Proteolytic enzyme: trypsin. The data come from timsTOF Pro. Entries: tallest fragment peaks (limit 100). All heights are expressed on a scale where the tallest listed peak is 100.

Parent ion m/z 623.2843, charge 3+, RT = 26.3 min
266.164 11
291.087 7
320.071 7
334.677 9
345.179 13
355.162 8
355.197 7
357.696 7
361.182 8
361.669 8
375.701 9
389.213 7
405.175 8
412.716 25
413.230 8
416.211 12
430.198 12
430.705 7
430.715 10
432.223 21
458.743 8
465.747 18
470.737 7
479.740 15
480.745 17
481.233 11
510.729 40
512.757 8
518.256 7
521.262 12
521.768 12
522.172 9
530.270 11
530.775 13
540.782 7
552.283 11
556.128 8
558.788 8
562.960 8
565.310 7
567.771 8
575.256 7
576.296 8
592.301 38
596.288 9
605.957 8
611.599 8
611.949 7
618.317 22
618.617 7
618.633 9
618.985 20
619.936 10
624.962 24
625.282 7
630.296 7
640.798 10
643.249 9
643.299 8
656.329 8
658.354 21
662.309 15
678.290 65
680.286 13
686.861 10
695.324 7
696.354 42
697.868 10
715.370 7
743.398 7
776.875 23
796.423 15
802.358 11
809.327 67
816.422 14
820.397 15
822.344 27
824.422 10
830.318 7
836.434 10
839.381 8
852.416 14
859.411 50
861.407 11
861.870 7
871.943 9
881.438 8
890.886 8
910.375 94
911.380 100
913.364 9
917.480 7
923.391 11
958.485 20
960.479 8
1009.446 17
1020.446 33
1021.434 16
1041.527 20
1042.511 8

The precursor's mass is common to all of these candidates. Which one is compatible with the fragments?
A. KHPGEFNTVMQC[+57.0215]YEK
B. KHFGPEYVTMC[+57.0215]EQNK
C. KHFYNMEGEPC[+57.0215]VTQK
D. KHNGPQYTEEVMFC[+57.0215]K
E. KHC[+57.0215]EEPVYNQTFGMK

The peptide is KHFGPEYVTMC[+57.0215]EQNK (B). Count of matched b and y ions: 2 for A, 14 for B, 4 for C, 1 for D and 1 for E.

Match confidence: 0.99
Fragment annotation:
266.164	b2
389.213	y3
405.175	y6++
413.230	b3
470.737	b8-H2O++
479.740	b8++
518.256	y4
521.262	b9-H2O++
521.768	b9-H2O++ iso1
522.172	int(TMC[+57.0215]E)
530.270	b9++
530.775	b9++ iso1
678.290	y5
696.354	b6
809.327	y6
859.411	b7
861.870	y14-NH3++
910.375	y7
911.380	y7 iso1
958.485	b8
1009.446	y8
1041.527	b9-H2O
1042.511	b9-NH3